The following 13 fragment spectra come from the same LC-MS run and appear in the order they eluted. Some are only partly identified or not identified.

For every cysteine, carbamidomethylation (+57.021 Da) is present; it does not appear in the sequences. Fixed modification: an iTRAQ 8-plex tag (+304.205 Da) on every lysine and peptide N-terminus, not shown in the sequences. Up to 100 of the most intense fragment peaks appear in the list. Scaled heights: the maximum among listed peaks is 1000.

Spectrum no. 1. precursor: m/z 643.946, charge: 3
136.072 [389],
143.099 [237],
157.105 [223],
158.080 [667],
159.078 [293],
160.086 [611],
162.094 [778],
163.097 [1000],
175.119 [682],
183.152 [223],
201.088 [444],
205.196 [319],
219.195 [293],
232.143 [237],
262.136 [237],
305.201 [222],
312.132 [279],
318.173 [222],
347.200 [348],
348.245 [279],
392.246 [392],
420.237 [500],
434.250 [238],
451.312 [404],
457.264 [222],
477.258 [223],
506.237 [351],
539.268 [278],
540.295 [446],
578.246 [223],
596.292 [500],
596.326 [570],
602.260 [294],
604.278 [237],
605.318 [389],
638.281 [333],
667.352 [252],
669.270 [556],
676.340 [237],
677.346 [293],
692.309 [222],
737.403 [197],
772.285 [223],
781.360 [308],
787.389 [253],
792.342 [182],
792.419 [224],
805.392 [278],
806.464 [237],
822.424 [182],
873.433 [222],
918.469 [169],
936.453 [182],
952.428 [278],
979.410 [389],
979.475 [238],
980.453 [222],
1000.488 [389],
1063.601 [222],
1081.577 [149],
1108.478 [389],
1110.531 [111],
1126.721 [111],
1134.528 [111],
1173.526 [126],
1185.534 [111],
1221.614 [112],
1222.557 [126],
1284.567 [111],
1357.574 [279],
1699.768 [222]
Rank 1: unassigned
Measured neutral mass: 1928.816 Da

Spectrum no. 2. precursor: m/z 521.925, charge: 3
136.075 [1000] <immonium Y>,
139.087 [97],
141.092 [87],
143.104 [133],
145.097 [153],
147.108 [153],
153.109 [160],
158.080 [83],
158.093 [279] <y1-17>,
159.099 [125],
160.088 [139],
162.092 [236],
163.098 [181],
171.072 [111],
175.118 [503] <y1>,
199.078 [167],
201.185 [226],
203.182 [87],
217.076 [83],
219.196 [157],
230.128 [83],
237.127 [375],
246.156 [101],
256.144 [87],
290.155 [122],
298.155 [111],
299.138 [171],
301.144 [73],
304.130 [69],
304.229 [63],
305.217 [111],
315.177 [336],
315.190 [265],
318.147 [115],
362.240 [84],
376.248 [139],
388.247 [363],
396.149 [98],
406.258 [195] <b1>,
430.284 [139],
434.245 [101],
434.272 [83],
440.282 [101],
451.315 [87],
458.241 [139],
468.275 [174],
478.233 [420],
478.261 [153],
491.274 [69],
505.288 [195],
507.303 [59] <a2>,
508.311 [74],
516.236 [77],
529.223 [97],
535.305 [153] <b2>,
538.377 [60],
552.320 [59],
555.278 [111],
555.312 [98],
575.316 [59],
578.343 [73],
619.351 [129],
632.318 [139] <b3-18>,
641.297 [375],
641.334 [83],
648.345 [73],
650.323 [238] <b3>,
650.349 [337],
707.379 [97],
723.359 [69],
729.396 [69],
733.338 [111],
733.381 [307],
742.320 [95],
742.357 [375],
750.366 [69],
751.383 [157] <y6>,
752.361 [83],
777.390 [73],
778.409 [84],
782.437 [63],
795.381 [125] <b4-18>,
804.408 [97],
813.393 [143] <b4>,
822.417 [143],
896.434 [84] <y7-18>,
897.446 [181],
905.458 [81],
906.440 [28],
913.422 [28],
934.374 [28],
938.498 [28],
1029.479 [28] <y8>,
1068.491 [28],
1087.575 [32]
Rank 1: TEDYYENLGR [25%]
Measured neutral mass: 1562.753 Da

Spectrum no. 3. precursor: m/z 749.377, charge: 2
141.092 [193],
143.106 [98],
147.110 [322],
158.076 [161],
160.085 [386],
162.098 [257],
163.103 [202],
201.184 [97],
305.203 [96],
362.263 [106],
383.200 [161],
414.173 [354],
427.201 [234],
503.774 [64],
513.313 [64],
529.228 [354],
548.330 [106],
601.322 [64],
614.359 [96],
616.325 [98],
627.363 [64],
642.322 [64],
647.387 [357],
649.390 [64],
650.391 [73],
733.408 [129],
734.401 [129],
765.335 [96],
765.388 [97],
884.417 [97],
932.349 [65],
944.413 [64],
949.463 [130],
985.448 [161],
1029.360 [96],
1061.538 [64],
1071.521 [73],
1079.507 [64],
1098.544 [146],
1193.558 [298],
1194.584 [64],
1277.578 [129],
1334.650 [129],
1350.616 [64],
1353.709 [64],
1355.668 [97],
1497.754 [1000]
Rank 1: unknown
Measured neutral mass: 1496.739 Da

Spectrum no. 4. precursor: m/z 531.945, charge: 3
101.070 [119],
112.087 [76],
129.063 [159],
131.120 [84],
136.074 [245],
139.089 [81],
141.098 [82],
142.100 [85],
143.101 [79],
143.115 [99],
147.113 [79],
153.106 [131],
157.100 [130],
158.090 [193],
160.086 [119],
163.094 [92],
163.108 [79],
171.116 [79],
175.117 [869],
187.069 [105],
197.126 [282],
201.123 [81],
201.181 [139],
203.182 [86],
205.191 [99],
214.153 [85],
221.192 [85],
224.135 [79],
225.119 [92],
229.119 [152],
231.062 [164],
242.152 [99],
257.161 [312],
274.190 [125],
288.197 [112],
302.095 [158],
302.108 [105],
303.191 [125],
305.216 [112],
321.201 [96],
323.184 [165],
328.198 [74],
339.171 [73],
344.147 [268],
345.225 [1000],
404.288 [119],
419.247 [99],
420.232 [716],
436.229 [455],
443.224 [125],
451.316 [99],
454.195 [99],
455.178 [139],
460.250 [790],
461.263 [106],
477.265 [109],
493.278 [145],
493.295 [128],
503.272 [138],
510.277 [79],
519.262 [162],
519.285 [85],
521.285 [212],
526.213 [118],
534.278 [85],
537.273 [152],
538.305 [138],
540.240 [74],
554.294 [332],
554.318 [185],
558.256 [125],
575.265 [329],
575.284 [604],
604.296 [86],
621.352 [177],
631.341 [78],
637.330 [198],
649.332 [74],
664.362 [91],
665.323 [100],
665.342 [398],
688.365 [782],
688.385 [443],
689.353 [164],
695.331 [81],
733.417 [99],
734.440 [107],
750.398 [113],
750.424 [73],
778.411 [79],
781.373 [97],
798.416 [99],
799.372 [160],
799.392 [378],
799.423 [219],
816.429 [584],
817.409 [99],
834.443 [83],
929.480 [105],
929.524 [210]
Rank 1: no confident match
Measured neutral mass: 1592.813 Da

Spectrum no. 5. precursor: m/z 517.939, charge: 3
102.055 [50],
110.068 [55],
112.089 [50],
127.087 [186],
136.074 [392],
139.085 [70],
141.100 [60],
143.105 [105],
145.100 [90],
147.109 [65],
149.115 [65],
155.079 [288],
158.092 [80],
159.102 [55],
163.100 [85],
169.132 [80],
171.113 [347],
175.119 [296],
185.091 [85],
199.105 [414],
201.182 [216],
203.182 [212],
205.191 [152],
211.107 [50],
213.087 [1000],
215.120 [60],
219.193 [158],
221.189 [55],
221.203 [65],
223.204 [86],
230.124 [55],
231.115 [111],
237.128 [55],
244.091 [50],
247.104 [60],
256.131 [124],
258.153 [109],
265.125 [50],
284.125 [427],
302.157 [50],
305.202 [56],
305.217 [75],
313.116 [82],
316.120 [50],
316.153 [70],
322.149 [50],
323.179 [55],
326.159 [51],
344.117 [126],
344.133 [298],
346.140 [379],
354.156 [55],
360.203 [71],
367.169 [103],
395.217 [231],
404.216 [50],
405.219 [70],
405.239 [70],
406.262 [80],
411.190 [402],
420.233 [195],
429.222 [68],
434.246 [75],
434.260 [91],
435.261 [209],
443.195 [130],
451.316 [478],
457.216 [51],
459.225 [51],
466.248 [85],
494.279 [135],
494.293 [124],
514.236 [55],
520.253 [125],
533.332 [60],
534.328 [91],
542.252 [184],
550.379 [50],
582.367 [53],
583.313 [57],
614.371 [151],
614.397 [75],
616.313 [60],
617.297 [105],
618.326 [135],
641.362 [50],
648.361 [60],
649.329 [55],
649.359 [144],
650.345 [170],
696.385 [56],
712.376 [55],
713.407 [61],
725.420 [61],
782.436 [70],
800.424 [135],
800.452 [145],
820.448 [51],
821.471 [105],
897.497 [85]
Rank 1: unassigned
Measured neutral mass: 1550.795 Da

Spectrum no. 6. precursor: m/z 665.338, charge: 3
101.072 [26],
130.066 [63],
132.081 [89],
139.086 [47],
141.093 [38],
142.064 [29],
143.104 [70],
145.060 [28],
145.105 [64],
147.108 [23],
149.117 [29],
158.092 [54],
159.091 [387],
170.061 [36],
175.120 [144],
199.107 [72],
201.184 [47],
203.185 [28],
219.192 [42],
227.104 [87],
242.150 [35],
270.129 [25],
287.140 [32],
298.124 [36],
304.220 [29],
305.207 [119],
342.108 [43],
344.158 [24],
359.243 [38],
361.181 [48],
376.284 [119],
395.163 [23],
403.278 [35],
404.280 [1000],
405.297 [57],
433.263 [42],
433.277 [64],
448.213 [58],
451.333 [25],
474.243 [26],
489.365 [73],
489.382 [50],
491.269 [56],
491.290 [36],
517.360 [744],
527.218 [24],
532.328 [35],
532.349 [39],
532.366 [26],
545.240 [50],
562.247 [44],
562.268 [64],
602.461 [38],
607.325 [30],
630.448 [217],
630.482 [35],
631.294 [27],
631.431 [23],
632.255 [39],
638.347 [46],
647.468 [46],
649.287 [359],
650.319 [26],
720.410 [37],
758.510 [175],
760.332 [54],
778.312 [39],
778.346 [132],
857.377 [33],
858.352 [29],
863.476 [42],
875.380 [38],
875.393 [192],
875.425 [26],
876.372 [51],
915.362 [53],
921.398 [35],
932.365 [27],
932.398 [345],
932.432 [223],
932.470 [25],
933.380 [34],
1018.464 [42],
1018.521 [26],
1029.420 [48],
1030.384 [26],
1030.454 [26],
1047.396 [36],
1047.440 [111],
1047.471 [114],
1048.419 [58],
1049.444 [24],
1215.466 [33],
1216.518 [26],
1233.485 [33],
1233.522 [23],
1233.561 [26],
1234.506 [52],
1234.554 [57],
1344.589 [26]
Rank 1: not identified
Measured neutral mass: 1992.992 Da

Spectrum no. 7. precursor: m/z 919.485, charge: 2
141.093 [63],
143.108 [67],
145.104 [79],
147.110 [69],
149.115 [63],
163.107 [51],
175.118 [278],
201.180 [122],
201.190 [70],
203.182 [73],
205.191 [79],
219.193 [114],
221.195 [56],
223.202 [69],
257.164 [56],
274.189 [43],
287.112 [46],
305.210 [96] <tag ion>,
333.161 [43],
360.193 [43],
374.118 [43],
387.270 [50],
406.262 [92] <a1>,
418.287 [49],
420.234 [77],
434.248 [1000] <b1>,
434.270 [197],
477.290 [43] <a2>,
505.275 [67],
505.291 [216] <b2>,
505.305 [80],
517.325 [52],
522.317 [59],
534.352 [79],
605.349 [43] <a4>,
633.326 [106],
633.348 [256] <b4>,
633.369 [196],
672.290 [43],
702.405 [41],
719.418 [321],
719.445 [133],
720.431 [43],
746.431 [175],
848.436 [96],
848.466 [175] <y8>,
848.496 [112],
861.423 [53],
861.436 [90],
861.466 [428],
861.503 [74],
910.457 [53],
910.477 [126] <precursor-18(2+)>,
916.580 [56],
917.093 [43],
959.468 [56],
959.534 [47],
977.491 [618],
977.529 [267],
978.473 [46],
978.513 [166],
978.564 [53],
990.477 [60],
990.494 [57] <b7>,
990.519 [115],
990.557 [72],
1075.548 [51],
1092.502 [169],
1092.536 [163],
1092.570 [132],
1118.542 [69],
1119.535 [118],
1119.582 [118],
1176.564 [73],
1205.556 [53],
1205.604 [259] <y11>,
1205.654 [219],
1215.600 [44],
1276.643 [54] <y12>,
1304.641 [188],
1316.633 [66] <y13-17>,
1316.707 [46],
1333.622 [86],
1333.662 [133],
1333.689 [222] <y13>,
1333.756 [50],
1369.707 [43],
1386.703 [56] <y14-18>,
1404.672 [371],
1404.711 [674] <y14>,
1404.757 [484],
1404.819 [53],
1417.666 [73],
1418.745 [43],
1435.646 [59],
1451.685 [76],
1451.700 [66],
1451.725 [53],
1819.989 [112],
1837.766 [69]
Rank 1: EAGAEEVVRM(+15.99)GVLAS [30%]
Measured neutral mass: 1836.955 Da

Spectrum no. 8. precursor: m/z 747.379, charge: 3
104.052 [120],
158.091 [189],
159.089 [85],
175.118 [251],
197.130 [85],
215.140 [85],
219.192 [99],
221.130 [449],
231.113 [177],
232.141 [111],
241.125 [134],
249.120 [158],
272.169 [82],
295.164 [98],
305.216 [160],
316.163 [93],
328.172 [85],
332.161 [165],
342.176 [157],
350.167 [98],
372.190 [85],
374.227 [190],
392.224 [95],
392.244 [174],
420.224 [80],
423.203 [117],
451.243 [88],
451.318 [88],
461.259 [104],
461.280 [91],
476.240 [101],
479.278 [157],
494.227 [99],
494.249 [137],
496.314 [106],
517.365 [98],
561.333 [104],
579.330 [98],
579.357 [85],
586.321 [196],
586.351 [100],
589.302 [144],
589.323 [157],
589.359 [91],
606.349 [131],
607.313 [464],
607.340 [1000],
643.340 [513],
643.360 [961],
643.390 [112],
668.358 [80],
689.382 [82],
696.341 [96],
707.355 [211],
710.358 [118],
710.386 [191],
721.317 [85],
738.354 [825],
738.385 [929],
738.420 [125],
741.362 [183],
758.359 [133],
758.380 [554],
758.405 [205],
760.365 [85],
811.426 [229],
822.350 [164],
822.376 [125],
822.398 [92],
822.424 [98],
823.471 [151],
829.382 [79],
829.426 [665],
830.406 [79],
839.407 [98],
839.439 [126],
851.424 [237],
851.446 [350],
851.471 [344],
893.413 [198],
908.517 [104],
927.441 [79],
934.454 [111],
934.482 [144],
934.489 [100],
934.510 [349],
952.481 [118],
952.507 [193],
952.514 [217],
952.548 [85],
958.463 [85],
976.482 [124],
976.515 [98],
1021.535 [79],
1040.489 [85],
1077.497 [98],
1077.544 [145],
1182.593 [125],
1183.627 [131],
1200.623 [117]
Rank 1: no peptide assigned
Measured neutral mass: 2239.115 Da

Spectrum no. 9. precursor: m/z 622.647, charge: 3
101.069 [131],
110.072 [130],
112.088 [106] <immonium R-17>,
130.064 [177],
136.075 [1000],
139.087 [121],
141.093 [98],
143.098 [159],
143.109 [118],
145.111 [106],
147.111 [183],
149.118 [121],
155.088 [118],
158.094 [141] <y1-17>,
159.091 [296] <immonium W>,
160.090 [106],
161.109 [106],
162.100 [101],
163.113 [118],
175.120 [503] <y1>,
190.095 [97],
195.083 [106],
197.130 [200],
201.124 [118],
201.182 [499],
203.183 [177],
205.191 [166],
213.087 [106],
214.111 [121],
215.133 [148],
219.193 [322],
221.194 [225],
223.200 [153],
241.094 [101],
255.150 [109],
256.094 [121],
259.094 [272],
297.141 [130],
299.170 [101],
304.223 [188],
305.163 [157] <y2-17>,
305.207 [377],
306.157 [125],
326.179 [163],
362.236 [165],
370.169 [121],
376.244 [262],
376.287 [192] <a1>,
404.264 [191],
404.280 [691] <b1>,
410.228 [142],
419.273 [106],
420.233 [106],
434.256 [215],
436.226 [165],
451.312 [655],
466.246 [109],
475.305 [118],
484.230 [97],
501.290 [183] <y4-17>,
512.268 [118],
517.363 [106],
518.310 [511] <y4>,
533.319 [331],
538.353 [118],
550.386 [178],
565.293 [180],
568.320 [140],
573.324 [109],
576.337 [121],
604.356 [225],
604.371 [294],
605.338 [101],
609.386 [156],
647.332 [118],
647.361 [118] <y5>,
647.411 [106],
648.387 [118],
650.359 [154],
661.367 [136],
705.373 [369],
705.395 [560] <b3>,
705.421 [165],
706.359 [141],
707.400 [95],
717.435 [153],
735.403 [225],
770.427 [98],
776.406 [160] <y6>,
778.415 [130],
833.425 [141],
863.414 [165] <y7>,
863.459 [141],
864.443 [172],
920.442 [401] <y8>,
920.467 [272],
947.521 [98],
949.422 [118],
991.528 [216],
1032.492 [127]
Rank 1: VWDLQGSEEPVFR [90%]
Measured neutral mass: 1864.919 Da

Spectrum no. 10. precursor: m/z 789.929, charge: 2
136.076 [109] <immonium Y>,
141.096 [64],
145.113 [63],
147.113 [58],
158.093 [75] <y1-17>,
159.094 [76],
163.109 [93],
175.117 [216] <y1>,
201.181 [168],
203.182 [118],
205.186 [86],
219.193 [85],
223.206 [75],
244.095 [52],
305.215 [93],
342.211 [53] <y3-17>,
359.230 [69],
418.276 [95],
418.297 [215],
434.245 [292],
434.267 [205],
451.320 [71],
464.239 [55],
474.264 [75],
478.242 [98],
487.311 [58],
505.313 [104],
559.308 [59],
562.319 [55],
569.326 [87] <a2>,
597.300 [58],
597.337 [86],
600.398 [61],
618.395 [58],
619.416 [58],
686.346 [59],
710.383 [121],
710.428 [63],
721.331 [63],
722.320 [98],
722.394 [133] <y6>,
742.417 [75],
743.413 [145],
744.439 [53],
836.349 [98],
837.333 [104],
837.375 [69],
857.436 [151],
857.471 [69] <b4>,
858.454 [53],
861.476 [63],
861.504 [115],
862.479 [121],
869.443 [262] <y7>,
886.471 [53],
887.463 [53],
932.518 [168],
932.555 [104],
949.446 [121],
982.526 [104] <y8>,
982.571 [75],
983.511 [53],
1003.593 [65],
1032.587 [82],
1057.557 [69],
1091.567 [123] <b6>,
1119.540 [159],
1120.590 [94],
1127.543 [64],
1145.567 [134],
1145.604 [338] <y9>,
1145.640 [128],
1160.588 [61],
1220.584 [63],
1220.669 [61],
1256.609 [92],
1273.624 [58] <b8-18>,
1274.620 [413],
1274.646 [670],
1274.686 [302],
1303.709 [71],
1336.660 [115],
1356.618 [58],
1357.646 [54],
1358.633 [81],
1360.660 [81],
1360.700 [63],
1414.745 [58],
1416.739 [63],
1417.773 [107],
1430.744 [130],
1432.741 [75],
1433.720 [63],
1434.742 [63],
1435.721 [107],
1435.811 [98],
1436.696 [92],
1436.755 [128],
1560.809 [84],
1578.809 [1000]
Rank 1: EYLFYAEALR [90%]
Measured neutral mass: 1577.843 Da

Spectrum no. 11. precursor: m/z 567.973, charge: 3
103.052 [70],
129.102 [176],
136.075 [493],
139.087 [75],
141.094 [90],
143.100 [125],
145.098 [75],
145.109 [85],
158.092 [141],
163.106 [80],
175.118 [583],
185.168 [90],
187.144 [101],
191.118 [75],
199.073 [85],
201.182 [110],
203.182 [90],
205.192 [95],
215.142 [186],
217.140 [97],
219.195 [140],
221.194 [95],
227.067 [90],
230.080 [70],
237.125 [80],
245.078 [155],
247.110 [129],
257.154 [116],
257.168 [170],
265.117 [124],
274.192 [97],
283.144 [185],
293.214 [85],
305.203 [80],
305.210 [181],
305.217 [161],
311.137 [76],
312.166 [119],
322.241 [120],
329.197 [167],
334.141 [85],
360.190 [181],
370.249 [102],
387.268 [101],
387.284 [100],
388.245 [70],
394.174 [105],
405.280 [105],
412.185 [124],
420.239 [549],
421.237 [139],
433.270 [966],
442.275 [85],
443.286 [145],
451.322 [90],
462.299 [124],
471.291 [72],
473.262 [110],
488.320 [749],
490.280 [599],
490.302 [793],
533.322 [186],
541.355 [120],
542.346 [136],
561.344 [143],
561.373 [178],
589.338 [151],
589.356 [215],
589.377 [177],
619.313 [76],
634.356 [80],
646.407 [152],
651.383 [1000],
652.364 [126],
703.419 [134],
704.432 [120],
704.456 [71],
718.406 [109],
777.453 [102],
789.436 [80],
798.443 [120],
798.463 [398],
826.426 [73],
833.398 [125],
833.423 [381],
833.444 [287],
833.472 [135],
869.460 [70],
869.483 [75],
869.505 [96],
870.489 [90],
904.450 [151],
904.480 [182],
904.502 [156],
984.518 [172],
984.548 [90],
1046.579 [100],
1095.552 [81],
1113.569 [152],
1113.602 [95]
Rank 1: not identified
Measured neutral mass: 1700.897 Da

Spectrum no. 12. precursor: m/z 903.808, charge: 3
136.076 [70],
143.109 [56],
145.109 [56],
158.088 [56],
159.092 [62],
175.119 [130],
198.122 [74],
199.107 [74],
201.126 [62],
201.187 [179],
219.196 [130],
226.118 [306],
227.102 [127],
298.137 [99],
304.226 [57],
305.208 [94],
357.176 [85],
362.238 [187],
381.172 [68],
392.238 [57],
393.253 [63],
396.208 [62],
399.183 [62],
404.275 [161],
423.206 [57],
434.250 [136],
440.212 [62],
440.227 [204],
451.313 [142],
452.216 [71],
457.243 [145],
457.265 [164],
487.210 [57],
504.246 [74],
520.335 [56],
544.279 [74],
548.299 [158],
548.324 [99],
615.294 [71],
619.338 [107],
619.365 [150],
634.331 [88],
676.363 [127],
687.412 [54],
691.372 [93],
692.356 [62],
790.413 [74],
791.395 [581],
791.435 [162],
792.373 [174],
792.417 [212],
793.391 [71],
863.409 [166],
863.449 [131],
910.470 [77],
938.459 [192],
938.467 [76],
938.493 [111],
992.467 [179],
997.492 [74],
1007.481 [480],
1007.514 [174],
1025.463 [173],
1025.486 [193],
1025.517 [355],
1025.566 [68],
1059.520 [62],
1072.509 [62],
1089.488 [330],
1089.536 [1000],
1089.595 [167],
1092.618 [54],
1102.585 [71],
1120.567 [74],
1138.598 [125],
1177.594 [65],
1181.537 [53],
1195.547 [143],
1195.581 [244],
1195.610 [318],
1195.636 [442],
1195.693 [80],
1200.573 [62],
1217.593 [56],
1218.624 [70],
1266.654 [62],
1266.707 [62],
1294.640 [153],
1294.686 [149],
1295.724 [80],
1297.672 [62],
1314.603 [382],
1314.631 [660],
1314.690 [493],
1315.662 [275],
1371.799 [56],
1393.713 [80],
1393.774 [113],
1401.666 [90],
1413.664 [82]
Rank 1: none found
Measured neutral mass: 2708.402 Da

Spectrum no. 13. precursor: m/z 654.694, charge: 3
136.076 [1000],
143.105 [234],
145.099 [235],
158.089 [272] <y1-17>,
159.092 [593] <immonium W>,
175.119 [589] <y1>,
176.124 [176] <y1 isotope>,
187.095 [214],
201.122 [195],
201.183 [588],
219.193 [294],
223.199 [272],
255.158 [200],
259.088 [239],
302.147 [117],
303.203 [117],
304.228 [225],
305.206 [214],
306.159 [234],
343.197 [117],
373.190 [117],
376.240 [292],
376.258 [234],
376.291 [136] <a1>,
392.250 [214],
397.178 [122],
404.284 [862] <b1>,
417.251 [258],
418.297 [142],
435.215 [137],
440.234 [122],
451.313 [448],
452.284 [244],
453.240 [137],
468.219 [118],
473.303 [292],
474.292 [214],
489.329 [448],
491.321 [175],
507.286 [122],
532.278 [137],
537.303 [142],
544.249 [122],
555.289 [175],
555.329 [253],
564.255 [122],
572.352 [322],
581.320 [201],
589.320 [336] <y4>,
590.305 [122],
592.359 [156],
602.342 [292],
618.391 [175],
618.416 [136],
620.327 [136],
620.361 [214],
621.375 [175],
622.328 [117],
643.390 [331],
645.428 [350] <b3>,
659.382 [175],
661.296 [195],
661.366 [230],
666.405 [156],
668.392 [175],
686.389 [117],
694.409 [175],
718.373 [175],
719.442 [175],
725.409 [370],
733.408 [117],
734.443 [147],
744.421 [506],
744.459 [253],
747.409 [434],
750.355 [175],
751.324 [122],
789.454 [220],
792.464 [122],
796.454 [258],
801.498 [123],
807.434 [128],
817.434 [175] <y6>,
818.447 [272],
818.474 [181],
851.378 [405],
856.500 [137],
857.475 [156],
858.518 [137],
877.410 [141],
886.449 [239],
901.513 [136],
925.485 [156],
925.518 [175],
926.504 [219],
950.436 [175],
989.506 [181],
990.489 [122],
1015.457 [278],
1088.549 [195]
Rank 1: VLQVASQDLDWEVR [25%]
Measured neutral mass: 1961.060 Da

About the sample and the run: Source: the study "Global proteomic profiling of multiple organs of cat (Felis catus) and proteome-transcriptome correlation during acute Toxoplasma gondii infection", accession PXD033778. Biological source: Felis catus. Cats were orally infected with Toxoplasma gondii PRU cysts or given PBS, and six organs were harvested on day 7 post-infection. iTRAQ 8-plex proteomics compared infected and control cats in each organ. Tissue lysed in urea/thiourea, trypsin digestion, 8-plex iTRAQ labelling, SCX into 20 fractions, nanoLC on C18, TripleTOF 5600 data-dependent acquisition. Experimental condition: time: 7 days post-infection. Proteins were digested with trypsin. Instrument | TripleTOF 5600.